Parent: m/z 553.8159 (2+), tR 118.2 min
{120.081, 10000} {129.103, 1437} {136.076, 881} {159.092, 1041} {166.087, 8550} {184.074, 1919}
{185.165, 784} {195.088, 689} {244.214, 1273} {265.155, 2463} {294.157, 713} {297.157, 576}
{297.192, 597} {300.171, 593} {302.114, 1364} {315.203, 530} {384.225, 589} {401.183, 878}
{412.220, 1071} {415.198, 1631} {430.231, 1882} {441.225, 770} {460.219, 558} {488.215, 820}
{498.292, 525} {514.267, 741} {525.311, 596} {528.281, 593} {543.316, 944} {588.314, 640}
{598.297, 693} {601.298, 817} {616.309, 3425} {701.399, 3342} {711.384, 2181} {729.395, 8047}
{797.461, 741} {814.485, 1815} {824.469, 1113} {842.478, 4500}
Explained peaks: y1 +F at 166.09, y2 +V at 265.16, b3 +KSV at 315.20, b4 +D at 430.23, b5 +W at 616.31, b6 +L at 729.40, b7 +L at 842.48, b3-H2O at 297.19, b4-H2O at 412.22, b5-H2O at 598.30, b6-H2O at 711.38, b7-H2O at 824.47, a5 at 588.31, a6 at 701.40, a7 at 814.49, internal WL at 300.17, internal DW at 302.11, internal VDW at 401.18, internal DWL at 415.20, internal SVDW at 488.22, internal VDWL at 514.27, internal DWLL at 528.28, imm(F) at 120.08, imm(W) at 159.09
Matches:
  KSVDWLLVF, 0.99
Modified residues: none
Elemental formula: C55H83N11O13
Precursor mass error: +0.1 ppm
Explained intensity: 81%
Cleavages seen: 6 of 8
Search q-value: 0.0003
Organism: Homo sapiens
Order not fixed by the main ion series: K1-V3

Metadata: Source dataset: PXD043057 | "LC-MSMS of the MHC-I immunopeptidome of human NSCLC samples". Source species: Homo sapiens. The sample: material: lung tumor tissue; clinical group: non-small cell lung carcinoma; extract: MHC class I immunoprecipitation (W6/32), eluted peptides. Keep in mind that nobody digested this sample with a protease before measuring it. For these measurements the instrument was orbitrap.